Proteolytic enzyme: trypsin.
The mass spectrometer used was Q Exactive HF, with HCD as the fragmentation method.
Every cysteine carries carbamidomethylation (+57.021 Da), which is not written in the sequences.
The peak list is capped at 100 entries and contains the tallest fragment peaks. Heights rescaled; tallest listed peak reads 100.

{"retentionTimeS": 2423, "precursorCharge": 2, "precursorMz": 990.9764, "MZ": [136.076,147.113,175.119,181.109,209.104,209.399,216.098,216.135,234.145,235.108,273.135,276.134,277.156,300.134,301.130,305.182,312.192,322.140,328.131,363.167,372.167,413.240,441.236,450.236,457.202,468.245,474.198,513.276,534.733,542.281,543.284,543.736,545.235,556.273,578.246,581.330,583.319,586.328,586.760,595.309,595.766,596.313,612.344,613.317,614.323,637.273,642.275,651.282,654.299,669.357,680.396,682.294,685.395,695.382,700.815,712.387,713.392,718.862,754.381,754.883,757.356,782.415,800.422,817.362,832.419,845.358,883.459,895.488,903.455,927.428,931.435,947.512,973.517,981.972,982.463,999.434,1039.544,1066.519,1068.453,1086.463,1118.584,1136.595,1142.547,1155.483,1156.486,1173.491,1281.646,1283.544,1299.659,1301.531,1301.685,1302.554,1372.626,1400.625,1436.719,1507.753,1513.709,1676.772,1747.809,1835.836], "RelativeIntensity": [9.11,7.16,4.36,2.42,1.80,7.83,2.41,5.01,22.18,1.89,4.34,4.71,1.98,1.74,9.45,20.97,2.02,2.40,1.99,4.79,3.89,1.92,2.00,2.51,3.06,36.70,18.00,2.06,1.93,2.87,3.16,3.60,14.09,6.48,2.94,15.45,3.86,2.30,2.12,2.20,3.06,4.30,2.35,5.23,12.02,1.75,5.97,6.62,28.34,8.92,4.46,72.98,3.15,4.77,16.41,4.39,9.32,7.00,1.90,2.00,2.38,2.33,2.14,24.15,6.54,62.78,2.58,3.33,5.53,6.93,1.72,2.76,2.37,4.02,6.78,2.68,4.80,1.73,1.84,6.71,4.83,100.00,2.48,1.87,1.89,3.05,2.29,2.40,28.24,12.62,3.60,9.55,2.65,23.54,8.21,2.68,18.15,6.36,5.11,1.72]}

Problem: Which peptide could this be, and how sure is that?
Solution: {"(pyro)-QSFQAHYPGSSQVIYASK": 0.99}

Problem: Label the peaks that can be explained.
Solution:
* 147.113 = y1 +K
* 234.145 = y2 +S
* 305.182 = y3 +A
* 468.245 = y4 +Y
* 581.330 = y5 +I
* 680.396 = y6 +V
* 895.488 = y8 +SQ
* 1039.544 = y10 +GS
* 1136.595 = y11 +P
* 1299.659 = y12 +Y
* 1436.719 = y13 +H
* 718.862 = y13++
* 1507.753 = y14 +A
* 754.381 = y14++
* 474.198 = b4
* 545.235 = b5 +A
* 682.294 = b6 +H
* 845.358 = b7 +Y
* 999.434 = b9 +PG
* 1086.463 = b10 +S
* 543.736 = b10++
* 1173.491 = b11 +S
* 651.282 = b12++ +Q
* 1400.625 = b13 +V
* 700.815 = b13++
* 1513.709 = b14 +I
* 757.356 = b14++
* 1676.772 = b15 +Y
* 1747.809 = b16 +A
* 216.135 = y2-H2O
* 450.236 = y4-H2O
* 1118.584 = y11-H2O
* 1281.646 = y12-H2O
* 328.131 = b3-H2O
* 1068.453 = b10-H2O
* 534.733 = b10-H2O++
* 1155.483 = b11-H2O
* 578.246 = b11-H2O++
* 1283.544 = b12-H2O
* 642.275 = b12-H2O++
* 654.299 = a6
* 817.362 = a7
* 1372.626 = a13
* 981.972 = precursor-H2O++
* 982.463 = precursor-NH3++
* 181.109 = AH-CO internal
* 209.104 = AH internal
* 216.098 = SQ internal
* 235.108 = SF internal
* 273.135 = HY-CO internal
* 276.134 = FQ internal
* 277.156 = IY internal
* 301.130 = HY internal
* 322.140 = YAS internal
* 363.167 = SFQ internal
* 372.167 = AHY internal
* 457.202 = PGSSQ internal
* 556.273 = PGSSQV internal
* 136.076 = imm Y
* 754.883 = y14++ isotope
* 1156.486 = b11-H2O isotope

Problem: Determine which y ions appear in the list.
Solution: y1, y2, y3, y4, y5, y6, y8, y10, y11, y12, y13 and y14.

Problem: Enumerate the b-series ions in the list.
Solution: b4, b5, b6, b7, b9, b10, b11, b12, b13, b14, b15 and b16.

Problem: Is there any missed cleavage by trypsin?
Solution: Missed cleavages: none.

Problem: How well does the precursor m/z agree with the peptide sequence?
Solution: From the calculated m/z, 990.9761, an error of +0.3 ppm follows.